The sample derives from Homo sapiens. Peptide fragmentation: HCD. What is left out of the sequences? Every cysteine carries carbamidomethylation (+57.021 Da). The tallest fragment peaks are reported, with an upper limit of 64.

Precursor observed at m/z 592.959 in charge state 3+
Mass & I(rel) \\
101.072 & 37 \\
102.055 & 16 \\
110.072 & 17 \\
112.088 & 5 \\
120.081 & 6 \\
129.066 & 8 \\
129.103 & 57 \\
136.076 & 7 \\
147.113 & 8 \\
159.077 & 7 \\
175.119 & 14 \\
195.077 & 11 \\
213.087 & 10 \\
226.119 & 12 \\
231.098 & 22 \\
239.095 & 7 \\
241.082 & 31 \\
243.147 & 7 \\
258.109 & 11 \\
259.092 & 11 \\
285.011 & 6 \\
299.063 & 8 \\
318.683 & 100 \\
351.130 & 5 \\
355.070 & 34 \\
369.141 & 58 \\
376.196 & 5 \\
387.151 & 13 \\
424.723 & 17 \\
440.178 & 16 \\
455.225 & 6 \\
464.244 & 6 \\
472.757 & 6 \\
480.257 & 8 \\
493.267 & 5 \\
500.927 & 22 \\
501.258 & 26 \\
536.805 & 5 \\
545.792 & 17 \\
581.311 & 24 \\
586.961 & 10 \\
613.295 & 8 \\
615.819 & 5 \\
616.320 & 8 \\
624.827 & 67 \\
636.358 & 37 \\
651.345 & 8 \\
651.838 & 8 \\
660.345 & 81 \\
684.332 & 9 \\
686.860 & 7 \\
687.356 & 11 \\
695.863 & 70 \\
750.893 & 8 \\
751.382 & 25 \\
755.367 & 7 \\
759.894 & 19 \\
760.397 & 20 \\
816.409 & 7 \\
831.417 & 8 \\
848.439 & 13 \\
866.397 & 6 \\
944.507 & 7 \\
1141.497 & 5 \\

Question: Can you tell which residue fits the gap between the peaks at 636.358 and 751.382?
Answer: Delta = 115.024; match: asparagine (N) with deamidation (residue mass 115.027).

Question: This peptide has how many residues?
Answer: The peptide has 16 residues.

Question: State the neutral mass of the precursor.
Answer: 1775.855 Da [(m/z − 1.00728) × 3].

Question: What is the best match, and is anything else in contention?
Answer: EEQAASANKPN[Deamidated]FRGTR
Estimated confidence: almost certain
Competing matches: none

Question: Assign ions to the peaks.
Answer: 101.072 = Q immonium, 102.055 = a1, 112.088 = R-NH3 immonium, 120.081 = F immonium, 159.077 = internal AS, 175.119 = y1, 213.087 = internal PN[Deamidated], 231.098 = a2, 241.082 = b2-H2O, 243.147 = internal NK, 258.109 = internal EQ, 259.092 = b2, 318.683 = y5^2, 369.141 = b3-H2O, 376.196 = y6^2, 387.151 = b3, 424.723 = y7^2, 440.178 = b4-H2O, 455.225 = internal NKPN[Deamidated], 464.244 = y13^3, 480.257 = y8-NH3^2, 545.792 = y9^2, 581.311 = y10^2, 586.961 = precursor-H2O^3, 615.819 = y11-H2O^2, 624.827 = y11^2, 636.358 = y5, 651.345 = y12-H2O^2, 651.838 = y12-NH3^2, 660.345 = y12^2, 686.860 = y13-H2O^2, 687.356 = y13-NH3^2, 695.863 = y13^2, 750.893 = y14-H2O^2, 751.382 = y6, 759.894 = y14^2, 760.397 = y14^2 M+1, 831.417 = y7-NH3, 848.439 = y7